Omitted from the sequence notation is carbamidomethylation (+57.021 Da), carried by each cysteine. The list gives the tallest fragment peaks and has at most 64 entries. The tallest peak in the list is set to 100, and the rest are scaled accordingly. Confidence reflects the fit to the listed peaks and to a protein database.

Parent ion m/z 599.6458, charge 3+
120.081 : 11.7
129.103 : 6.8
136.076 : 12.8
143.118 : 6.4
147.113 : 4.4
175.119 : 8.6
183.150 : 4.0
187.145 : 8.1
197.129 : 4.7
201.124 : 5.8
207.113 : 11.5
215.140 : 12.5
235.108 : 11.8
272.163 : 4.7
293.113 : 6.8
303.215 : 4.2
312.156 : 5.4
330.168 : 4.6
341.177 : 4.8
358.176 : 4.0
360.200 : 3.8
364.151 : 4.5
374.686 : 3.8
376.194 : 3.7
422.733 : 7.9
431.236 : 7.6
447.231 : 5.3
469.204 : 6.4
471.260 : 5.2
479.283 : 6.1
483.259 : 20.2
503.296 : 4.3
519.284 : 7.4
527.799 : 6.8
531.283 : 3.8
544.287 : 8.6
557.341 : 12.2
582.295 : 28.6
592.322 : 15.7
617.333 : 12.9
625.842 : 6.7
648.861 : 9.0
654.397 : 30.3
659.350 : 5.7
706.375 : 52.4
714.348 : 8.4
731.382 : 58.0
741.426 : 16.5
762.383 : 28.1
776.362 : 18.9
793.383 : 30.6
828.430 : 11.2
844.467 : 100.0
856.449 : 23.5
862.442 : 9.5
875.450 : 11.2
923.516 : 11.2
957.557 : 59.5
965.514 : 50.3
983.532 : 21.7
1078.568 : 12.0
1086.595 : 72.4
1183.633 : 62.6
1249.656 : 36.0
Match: EISFAYEILNNAEKR, 99%
Modified residues: none
Formula: C80H125N21O26
Calculated mass: 1795.9105 Da
Share of listed intensity explained: 41%
Bonds covered: 10 of 14
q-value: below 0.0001
Residues the ladder does not order: E1-S3, F4-A5, A12-E13
Fragment assignments: immonium F 120.081, immonium Y 136.076, y_1 175.119, a_2 215.140, y_2 303.215, b_3-H2O 312.156, b_3 330.168, int(AYE) 364.151, y_7++ 422.733, y_8++ 479.283, y_4 503.296, int(YEIL) 519.284, y_5 617.333, y_6-NH3 714.348, y_6 731.382, y_7 844.467, y_8 957.557, y_9 1086.595, y_10 1249.656

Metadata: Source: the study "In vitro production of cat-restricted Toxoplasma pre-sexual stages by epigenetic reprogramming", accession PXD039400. The study's record names Homo sapiens and Toxoplasma gondii RH. The sample: strain: RH AP2XII-1 mAID / AP2XI-2 mAID; material: infected human foreskin fibroblast cells; genotype: AP2XII-1 and AP2XI-2 conditional double knockdown (auxin-inducible degron); treatment: indole-3-acetic acid (AP2 depletion); time: 48 h; medium: DMEM with 10% fetal bovine serum. Digestion protease: trypsin. The measurements were made on Q Exactive HF.